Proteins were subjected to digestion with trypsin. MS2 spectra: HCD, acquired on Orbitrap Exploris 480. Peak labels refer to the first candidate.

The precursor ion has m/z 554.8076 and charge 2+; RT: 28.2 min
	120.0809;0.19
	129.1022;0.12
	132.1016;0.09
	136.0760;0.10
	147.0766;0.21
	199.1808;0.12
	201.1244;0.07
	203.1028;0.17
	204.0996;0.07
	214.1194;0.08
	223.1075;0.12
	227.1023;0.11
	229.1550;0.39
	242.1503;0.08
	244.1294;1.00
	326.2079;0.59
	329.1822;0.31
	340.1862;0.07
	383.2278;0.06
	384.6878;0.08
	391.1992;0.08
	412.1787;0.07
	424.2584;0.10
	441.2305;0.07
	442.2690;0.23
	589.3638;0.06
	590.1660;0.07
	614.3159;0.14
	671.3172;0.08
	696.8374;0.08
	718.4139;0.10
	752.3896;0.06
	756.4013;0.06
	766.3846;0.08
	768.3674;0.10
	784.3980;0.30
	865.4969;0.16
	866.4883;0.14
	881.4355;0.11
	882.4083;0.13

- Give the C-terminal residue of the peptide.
  Glutamine, written Q.

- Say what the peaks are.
  147.08 y1 +Q | 244.13 y2 +P | 391.20 y3 +F | 718.41 b6 | 227.10 y2-NH3 | 120.08 F immonium | 136.08 Y immonium

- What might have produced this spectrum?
  KAIYIEFPQ, firm

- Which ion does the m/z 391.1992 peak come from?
  m/z 391.1992, ion y3, the last 3 residues (FPQ), charge 1+.

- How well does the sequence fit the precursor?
  Against the calculated m/z of 554.8055, the error is +3.8 ppm.